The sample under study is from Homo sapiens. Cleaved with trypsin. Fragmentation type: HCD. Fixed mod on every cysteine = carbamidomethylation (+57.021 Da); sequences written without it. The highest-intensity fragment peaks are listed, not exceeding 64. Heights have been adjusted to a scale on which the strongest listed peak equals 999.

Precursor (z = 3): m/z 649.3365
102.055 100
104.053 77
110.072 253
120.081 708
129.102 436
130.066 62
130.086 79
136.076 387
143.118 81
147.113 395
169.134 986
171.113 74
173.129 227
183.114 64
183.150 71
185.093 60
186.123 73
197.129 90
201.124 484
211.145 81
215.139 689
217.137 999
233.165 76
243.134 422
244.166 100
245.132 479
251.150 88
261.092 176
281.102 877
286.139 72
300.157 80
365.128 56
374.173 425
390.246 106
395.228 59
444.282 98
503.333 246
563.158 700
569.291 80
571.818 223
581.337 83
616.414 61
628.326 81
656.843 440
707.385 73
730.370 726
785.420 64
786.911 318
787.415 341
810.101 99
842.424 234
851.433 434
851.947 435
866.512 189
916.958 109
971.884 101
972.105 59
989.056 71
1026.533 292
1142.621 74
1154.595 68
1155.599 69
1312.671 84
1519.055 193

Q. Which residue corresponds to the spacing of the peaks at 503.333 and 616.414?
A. The separation is 113.081, consistent with leucine or isoleucine (L/I) at residue mass 113.084.

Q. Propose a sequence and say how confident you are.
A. LMEIFGTQCSYLLSRK
Est. probability: 99%

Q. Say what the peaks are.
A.
102.055	imm E
104.053	imm M
120.081	imm F
129.102	y1-H2O
130.086	y1-NH3
136.076	imm Y
147.113	y1
173.129	internal LS-CO
183.114	internal LS-H2O
201.124	internal LS
215.139	internal EI-CO
217.137	a2
243.134	internal EI
245.132	b2
261.092	internal ME
374.173	b3
390.246	y3
503.333	y4
569.291	y9-NH3(2+)
616.414	y5
628.326	y10(2+)
656.843	y11(2+)
730.370	y12(2+)
786.911	y13(2+)
787.415	y13(2+) isotope
842.424	y14-H2O(2+)
851.433	y14(2+)
866.512	y7
916.958	y15(2+)
1026.533	y8
1154.595	y9
1155.599	y9 isotope
1312.671	y11

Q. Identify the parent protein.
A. UDP-glucuronosyltransferase 3A1 (UGT3A1, Q6NUS8), residues 113 to 128.

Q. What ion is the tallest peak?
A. The ion observed at m/z 217.137 is a2. It represents the first 2 residues (LM), charge 1+, minus CO.

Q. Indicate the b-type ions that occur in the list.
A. b2 and b3.